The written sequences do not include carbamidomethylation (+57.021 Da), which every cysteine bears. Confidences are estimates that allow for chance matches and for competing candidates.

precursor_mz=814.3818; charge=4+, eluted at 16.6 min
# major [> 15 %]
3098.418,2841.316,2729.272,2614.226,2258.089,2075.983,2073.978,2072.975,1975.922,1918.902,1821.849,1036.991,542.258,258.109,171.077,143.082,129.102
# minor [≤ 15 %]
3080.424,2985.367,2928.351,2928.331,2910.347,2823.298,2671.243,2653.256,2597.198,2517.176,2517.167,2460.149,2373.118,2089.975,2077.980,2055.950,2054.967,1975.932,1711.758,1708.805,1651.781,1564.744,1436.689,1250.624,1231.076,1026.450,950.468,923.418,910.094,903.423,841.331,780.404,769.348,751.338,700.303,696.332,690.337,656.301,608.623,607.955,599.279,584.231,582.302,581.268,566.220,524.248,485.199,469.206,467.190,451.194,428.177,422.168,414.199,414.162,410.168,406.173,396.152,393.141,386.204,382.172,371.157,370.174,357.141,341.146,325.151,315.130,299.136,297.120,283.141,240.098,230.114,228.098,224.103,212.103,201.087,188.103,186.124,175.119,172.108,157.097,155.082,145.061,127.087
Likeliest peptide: GVP(ox)GSP(ox)GGPGSDGKPGPP(ox)GSQGESGRP(ox)GPPGP(ox)SGPR 35%; or GVP(ox)GSP(ox)GGPGSDGKPGPP(ox)GSQGESGRP(ox)GPPGPSGP(ox)R 30%
These differ only in where the modification sits.
Fragment annotation (first sequence):
int(GP-CO): 127.087
a2+: 129.102
int(P(ox)G-CO): 143.082
int(GS): 145.061
int(GP): 155.082
b2+: 157.097
int(P(ox)G): 171.077
y1+: 175.119
int(GK): 186.124
int(SP(ox)): 201.087
int(GGP): 212.103
int(P(ox)GG): 228.098
int(P(ox)GS-H2O): 240.098
int(P(ox)GS): 258.109
int(QGE-H2O): 297.120
int(GPGS): 299.136
int(QGE): 315.130
int(P(ox)GGP): 325.151
int(PGSD): 357.141
int(P(ox)GSP(ox)): 371.157
int(P(ox)GGPG): 382.172
a5+: 386.204
int(PGSDG): 414.162
b5+: 414.199
int(P(ox)GSP(ox)G): 428.177
int(P(ox)GGPGS): 469.206
int(P(ox)GSP(ox)GG): 485.199
int(PGSDGK): 542.258
y12++: 582.302
y19+++: 607.955
y14++: 690.337
y8+: 780.404
y30+++: 910.094
y10+: 950.468
y22++: 1036.991
y13+: 1250.624
y15+: 1436.689
y16+: 1564.744
y17+: 1651.781
y18+: 1708.805
y19+: 1821.849
y20+: 1918.902
y21+: 1975.922
y22-H2O+: 2054.967
y22-NH3+: 2055.950
y22+: 2072.975
y24+: 2258.089
y25+: 2373.118
y26+: 2460.149
y27+: 2517.167
y28-NH3+: 2597.198
y28+: 2614.226
y29-H2O+: 2653.256
y29+: 2671.243
y31-H2O+: 2823.298
y31+: 2841.316
y32-H2O+: 2910.347
y32+: 2928.351
y33+: 2985.367
y34+: 3098.418

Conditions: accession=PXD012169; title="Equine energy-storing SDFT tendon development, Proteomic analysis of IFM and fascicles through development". Sample species: Equus caballus. Protease used: trypsin. Instrument: Q Exactive.